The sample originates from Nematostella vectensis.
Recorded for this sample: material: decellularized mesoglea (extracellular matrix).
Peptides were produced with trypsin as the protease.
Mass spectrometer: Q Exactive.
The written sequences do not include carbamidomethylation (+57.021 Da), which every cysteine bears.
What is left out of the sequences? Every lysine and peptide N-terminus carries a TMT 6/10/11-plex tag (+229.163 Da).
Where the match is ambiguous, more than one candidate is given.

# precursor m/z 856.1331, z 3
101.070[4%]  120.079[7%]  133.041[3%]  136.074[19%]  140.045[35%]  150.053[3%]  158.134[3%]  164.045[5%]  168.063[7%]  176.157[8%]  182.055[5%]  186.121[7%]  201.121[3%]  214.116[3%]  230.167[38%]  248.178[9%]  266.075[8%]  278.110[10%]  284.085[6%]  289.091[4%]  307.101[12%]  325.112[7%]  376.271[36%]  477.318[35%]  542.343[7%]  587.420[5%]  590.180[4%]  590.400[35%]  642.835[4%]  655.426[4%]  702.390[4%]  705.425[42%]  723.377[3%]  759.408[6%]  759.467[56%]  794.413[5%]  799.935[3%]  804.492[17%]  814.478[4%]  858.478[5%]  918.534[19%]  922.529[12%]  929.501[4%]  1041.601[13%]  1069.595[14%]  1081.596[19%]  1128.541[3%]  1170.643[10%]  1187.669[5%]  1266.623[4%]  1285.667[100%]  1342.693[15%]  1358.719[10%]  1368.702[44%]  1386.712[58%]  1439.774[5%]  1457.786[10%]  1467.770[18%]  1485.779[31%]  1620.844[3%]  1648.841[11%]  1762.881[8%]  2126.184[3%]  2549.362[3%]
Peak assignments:
- 376.271: y1+
- 477.318: y2+
- 590.400: y3+
- 705.425: y4+
- 804.492: y5+
- 918.534: y6+
- 1081.596: y7+
- 587.420: b1+
- 759.467: b3+
- 922.529: b4+
- 1069.595: b5+
- 1170.643: b6+
- 1285.667: b7+
- 1386.712: b8+
- 1485.779: b9+
- 1648.841: b10+
- 1762.881: b11+
- 1368.702: b8-H2O+
- 1467.770: b9-H2O+
- 1041.601: a5+
- 1358.719: a8+
- 1457.786: a9+
- 1620.844: a10+
- 186.121: NV-CO internal
- 201.121: TV internal
- 214.116: NV internal
- 278.110: YN internal
- 120.079: imm(F)
- 136.074: imm(Y)
- 230.167: intact tag
ID: KGDYFTDTVYNVDLTK
Certainty: high, 99%
Elemental formula: C109[13C]12H187N22[15N]3O35 | Calculated mass: 2565.3935 Da | Mass error: -6.2 ppm | Backbone bonds with an ion: 14 of 15 | Source protein: Uncharacterized protein (NEMVEDRAFT_v1g247228, A7ST00) | Residues: 195-210 | Neutral mass: 2565.377 Da